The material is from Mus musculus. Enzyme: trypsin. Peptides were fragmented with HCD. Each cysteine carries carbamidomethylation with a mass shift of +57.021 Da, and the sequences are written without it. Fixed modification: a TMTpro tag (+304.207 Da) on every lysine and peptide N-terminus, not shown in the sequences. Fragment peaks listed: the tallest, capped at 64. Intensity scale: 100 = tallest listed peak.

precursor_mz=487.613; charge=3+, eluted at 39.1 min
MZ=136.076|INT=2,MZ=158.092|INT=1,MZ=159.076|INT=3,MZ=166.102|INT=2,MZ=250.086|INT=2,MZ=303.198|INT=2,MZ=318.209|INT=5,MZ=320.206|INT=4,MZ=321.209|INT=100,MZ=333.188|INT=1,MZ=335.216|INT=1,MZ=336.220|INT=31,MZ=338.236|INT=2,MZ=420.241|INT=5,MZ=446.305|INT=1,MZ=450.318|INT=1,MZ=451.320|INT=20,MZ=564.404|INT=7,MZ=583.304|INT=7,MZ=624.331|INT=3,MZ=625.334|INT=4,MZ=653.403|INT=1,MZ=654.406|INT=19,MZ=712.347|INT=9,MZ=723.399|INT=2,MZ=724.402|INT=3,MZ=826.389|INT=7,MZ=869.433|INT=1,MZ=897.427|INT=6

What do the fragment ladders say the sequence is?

The neutral mass is 1459.817 Da for the 3+ precursor at m/z 487.613.

From the N-terminus, the b series, with one proton (1.007) as its origin:
b1 420.241: +419.234 = D with the terminal +304.21
b2 583.304: +163.063 = Y
b3 712.347: +129.043 = E
b4 826.389: +114.042 = N
b5 897.427: +71.038 = A
The gap from the last b ion to the whole peptide (MH+, less water) is 545.39, which corresponds to a gap that could be K(+304.21) + L/I

Reading, N- to C-terminus: DYENA[545.39] (unresolved stretches are given as masses).

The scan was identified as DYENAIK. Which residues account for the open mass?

545.39 Da is IK(+304.21), whose residues add up to 545.386.
The whole peptide comes to 1459.817 Da, against 1459.817 measured.

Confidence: almost certain, 99%
Annotation: y1 451.320 | b3 712.347 | b2 583.304 | b4 826.389 | y2 564.404 | b5 897.427 | b1 420.241 | immonium Y 136.076 | a5 869.433